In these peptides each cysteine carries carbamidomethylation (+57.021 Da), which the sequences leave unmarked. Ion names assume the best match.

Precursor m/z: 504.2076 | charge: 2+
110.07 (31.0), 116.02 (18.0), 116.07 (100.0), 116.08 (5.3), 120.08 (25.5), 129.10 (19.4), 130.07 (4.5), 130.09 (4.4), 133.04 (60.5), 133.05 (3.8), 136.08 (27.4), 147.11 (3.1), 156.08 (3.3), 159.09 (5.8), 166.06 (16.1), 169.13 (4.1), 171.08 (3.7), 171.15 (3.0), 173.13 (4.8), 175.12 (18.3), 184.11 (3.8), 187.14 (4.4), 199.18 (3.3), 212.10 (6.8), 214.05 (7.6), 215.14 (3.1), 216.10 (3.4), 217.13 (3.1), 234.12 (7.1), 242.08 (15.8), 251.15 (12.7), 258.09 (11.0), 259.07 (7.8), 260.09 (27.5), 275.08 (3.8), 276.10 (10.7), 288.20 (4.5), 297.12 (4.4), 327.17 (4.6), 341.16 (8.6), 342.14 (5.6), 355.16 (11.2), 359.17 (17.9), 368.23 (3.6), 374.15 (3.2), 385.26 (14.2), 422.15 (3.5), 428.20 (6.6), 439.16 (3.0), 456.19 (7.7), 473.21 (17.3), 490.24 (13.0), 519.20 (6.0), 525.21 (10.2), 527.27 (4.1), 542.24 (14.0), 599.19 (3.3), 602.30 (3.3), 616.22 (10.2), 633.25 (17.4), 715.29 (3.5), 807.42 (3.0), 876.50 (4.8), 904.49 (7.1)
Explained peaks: y1 = 116.07; imm. F = 120.08; imm. C(cam) = 133.04; a2 = 184.11; b2 = 212.10; y2-H2O = 258.09; y2 = 276.10; b3-H2O = 341.16; b3-NH3 = 342.14; b3 = 359.17; NCV internal = 374.15; FNC internal = 422.15; b4-NH3 = 456.19; b4 = 473.21; PFNC internal = 519.20; b5-NH3 = 616.22; b5 = 633.25; b6-NH3 = 715.29
Best candidate: NPFNCVCP
Posterior probability: 99%
Molecular formula: C42H62N12O13S2 | Calculated mass: 1006.4001 Da | Error: +0.6 ppm | Bond coverage: 6 of 7 | Source protein: Vasorin (VASN, Q6EMK4) | Position in protein: 298-305 | Protein's organism: Homo sapiens | Precursor neutral mass: 1006.401 Da | Peptide ends: one end was not made by the enzyme | Residues the ladder does not order: N1-P2

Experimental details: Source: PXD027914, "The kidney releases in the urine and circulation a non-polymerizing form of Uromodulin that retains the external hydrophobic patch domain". organism=Homo sapiens. The proteins underwent trypsin digestion. The spectra were recorded with HCD fragmentation.